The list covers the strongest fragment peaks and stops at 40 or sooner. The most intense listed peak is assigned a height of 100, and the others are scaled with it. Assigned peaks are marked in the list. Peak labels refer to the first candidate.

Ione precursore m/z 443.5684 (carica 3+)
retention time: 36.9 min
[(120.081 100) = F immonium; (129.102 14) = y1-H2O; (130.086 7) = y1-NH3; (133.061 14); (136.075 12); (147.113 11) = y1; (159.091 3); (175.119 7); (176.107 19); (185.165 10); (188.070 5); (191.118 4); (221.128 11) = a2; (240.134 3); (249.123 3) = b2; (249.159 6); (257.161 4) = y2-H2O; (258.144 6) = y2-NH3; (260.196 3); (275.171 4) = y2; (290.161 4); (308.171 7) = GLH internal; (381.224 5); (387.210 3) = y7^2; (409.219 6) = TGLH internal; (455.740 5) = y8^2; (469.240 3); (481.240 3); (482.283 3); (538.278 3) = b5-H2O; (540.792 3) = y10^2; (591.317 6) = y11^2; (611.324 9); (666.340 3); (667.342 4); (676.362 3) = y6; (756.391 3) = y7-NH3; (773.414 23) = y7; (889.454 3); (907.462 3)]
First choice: FTGLHPNTSVQK (near certain, 99%)
PTMs: none
Formula: C59H93N17O18
Monoisotopic mass: 1327.6884 Da
Precursor error: -3.8 ppm
Specificity: one end was not made by the enzyme

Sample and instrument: The sample was sourced from Marchantia polymorpha. Proteins were proteolysed with trypsin. Acquisition: HCD on Orbitrap Exploris 480.